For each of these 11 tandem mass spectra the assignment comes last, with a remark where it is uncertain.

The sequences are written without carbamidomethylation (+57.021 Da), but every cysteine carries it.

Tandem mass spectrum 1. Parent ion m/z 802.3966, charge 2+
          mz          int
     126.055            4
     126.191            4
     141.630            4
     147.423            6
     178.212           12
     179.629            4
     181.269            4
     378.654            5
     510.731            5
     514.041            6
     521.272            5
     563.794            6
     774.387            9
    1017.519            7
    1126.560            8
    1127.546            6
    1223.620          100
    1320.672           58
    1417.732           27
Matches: {"DAPPPPSWPEQNLR": "probable, 90%"}
Formula: C72H106N20O22; Calculated monoisotopic mass: 1602.7791 Da; Precursor error: -0.3 ppm; Bond coverage: 4 of 13
Explained peaks:
1126.56: y9
563.79: y9++
1223.62: y10
1320.67: y11
1417.73: y12

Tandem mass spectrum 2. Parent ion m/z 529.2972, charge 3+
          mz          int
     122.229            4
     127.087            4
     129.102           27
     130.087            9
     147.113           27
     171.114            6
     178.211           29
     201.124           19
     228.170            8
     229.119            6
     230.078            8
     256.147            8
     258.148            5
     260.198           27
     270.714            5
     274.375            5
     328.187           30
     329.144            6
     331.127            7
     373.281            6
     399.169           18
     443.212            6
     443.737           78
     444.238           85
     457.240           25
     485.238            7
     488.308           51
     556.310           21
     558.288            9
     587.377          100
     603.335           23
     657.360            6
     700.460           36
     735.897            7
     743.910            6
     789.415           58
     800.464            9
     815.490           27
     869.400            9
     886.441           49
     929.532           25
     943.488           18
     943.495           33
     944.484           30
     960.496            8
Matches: {"VKNDVTNDLVDIIK": "secure, 99%"}
Formula: C69H120N18O24; Calculated monoisotopic mass: 1584.8723 Da; Precursor error: -1.6 ppm; Bond coverage: 12 of 13
Explained peaks:
147.11: y1
260.20: y2
373.28: y3
488.31: y4
587.38: y5
700.46: y6
815.49: y7
929.53: y8
743.91: y13++
228.17: b2
457.24: b4
556.31: b5
657.36: b6
129.10: y1-H2O
130.09: y1-NH3
869.40: b8-NH3
201.12: int(VT)
229.12: int(DL)
230.08: int(ND)
328.19: int(DLV)
329.14: int(NDV)
331.13: int(TND)
443.21: int(DLVD)

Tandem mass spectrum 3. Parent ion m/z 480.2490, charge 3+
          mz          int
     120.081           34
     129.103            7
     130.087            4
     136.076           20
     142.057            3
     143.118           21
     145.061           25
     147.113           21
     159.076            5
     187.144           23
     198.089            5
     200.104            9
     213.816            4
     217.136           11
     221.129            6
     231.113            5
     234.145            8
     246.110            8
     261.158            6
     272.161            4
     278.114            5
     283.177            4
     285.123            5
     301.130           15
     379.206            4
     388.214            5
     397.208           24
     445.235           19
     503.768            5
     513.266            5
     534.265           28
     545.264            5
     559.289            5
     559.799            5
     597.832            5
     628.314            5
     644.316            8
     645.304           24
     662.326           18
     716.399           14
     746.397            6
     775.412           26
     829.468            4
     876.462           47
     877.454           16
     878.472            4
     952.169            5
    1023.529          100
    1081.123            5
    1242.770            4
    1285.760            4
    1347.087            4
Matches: {"SGTGIFTLQHYSK": "secure, 99%"}
Formula: C65H99N17O20; Calculated monoisotopic mass: 1437.7252 Da; Precursor error: -0.0 ppm; Bond coverage: 10 of 12
Explained peaks:
147.11: y1
234.15: y2
397.21: y3
534.27: y4
662.33: y5
775.41: y6
388.21: y6++
876.46: y7
1023.53: y8
145.06: b2
246.11: b3
129.10: y1-H2O
130.09: y1-NH3
644.32: y5-H2O
645.30: y5-NH3
379.21: y6-H2O++
559.80: y9-H2O++
285.12: b4-H2O
545.26: b6-H2O
513.27: b10-NH3++
159.08: int(GT)
261.16: int(IF)
272.16: int(TGI)
301.13: int(HY)
120.08: immonium F
136.08: immonium Y

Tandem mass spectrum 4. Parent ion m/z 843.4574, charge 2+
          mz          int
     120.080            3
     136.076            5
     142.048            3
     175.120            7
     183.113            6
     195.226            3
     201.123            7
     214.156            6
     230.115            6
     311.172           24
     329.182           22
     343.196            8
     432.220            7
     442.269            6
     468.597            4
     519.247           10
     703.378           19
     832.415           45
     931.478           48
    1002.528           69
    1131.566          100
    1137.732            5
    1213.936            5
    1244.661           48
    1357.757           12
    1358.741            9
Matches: {"VTQLLEAVEALSGAER": "secure, 99%"}
Formula: C72H124N20O26; Calculated monoisotopic mass: 1684.8996 Da; Precursor error: +0.4 ppm; Bond coverage: 11 of 15
Explained peaks:
175.12: y1
432.22: y4
519.25: y5
703.38: y7
832.42: y8
931.48: y9
1002.53: y10
1131.57: y11
1244.66: y12
1357.76: y13
201.12: b2
329.18: b3
442.27: b4
183.11: b2-H2O
311.17: b3-H2O
230.12: int(TQ)
343.20: int(TQL)

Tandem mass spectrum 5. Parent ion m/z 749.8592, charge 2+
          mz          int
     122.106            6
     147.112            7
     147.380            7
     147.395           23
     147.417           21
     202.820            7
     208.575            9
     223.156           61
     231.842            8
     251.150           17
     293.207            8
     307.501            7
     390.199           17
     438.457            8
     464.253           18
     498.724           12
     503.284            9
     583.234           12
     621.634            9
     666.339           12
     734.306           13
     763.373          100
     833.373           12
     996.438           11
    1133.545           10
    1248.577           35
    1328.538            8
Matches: {"HIDCAHVYLNEK": "secure, 99%"}
Formula: C65H99N19O20S; Calculated monoisotopic mass: 1497.7034 Da; Precursor error: +0.3 ppm; Bond coverage: 7 of 11
Explained peaks:
147.11: y1
390.20: y3
503.28: y4
1133.55: y9
1248.58: y10
251.15: b2
734.31: b6
833.37: b7
996.44: b8
498.72: b8++
223.16: a2

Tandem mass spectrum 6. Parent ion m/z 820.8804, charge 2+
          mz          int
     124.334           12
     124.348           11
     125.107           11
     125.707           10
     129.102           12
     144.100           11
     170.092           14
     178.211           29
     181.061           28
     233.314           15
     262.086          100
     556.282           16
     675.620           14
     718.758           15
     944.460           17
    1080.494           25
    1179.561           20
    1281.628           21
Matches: {"NM(ox)VTVTESIMEDQK": "uncertain, 60%", "anything else": "uncertain, 40%"}
Explained peaks:
1080.49: y9
1179.56: y10
262.09: b2
129.10: y1-H2O

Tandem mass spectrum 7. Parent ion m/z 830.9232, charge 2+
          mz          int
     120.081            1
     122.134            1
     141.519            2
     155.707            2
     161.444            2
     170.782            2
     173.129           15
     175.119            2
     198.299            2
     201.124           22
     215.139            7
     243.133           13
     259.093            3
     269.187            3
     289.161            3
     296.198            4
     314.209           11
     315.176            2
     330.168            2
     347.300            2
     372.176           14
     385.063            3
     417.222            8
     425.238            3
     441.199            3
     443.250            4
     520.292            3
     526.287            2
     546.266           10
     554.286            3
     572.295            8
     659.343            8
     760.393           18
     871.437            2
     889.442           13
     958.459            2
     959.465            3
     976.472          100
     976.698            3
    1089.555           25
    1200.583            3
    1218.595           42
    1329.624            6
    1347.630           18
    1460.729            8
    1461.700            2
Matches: {"SLLEEISETLEQNR": "secure, 99%"}
Formula: C69H117N19O28; Calculated monoisotopic mass: 1659.8315 Da; Precursor error: +0.2 ppm; Bond coverage: 12 of 13
Explained peaks:
175.12: y1
289.16: y2
417.22: y3
546.27: y4
659.34: y5
760.39: y6
889.44: y7
976.47: y8
1089.56: y9
1218.60: y10
1347.63: y11
1460.73: y12
201.12: b2
314.21: b3
443.25: b4
572.30: b5
871.44: y7-H2O
958.46: y8-H2O
1200.58: y10-H2O
1329.62: y11-H2O
296.20: b3-H2O
425.24: b4-H2O
554.29: b5-H2O
173.13: a2
215.14: int(TL)
243.13: int(LE)
259.09: int(EE)
330.17: int(EIS)
372.18: int(LEE)

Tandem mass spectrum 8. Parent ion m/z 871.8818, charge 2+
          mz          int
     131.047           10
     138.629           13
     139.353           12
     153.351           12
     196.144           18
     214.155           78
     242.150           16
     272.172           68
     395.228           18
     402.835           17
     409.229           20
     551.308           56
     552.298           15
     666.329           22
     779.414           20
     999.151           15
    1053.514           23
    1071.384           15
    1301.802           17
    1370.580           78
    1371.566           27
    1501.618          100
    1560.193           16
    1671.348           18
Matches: {"QIMSDDNCLDAAHPR": "secure, 99%"}
Formula: C69H111N23O26S2; Calculated monoisotopic mass: 1741.7512 Da; Precursor error: -1.2 ppm; Bond coverage: 7 of 14
Explained peaks:
272.17: y2
409.23: y3
551.31: y5
666.33: y6
779.41: y7
1370.58: y12
1501.62: y13
242.15: b2
214.16: a2

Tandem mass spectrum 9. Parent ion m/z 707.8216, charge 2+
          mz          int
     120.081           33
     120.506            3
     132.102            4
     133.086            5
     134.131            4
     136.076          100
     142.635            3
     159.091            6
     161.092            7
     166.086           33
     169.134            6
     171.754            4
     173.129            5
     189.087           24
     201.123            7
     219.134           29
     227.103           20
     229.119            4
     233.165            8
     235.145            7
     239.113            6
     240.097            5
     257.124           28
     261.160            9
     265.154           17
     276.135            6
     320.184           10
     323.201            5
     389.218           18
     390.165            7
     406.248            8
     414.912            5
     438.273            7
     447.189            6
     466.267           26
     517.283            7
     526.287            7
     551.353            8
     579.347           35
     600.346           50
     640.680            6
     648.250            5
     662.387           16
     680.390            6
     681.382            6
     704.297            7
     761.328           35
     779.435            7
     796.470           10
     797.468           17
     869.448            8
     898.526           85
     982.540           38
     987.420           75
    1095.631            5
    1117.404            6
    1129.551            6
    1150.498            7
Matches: {"WAIDM(ox)AGPEYVF": "probable, 90%"}
Formula: C67H91N13O19S; Calculated monoisotopic mass: 1413.6275 Da; Precursor error: +0.8 ppm; Bond coverage: 5 of 11
Explained peaks:
166.09: y1
265.15: y2
704.30: b6
761.33: b7
987.42: b9
1150.50: b10
390.17: int(PEY)
447.19: int(AIDM(ox))
120.08: immonium F
136.08: immonium Y
159.09: immonium W

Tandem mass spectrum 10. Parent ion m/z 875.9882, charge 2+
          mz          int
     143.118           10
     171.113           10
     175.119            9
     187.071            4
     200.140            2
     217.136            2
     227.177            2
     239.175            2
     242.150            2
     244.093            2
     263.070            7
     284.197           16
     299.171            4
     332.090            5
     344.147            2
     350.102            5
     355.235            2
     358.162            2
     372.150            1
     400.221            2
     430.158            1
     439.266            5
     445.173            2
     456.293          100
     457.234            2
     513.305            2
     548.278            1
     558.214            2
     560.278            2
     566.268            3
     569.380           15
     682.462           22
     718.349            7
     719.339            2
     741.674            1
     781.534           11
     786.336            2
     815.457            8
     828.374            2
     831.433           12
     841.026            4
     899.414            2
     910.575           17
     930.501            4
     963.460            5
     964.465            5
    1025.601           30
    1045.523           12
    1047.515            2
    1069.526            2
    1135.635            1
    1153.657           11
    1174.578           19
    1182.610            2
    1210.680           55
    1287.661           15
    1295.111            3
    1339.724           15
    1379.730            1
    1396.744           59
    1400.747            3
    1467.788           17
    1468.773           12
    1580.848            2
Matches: {"GILAGEGQDEVLIPLAR": "secure, 99%"}
Formula: C77H131N21O25; Calculated monoisotopic mass: 1749.9625 Da; Precursor error: -0.4 ppm; Bond coverage: 13 of 16
Explained peaks:
175.12: y1
456.29: y4
569.38: y5
682.46: y6
781.53: y7
910.58: y8
1025.60: y9
513.31: y9++
1153.66: y10
1210.68: y11
1339.72: y12
1396.74: y13
1467.79: y14
171.11: b2
284.20: b3
355.24: b4
1069.53: b11
1182.61: b12
439.27: y4-NH3
1379.73: y13-NH3
143.12: a2
187.07: int(GE)
227.18: int(IL)
242.15: int(LAG)
244.09: int(QD)
344.15: int(DEV)
372.15: int(GEGQ)
430.16: int(EGQD)
457.23: int(DEVL)

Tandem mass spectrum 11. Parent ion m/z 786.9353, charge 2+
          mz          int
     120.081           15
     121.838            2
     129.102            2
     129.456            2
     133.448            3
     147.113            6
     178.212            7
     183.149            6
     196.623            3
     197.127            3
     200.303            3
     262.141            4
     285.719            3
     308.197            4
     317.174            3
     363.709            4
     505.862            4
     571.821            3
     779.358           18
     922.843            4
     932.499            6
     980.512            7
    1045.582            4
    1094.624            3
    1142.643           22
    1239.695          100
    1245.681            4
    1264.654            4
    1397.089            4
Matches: {"VSFPPIQENSTLIK": "probable, 90%"}
Formula: C72H117N17O22; Calculated monoisotopic mass: 1571.8559 Da; Precursor error: +0.1 ppm; Bond coverage: 5 of 13
Explained peaks:
147.11: y1
932.50: y8
1045.58: y9
1142.64: y10
571.82: y10++
1239.70: y11
129.10: y1-H2O
308.20: int(PPI)
120.08: immonium F

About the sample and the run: Species listed for the study: Spodoptera frugiperda and Trichoplusia ni. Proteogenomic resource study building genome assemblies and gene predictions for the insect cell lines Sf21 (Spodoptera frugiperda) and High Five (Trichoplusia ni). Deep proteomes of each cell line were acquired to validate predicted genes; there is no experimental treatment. The peptides come from proteins digested with trypsin. Note that fragments of known charge are reported as if singly charged.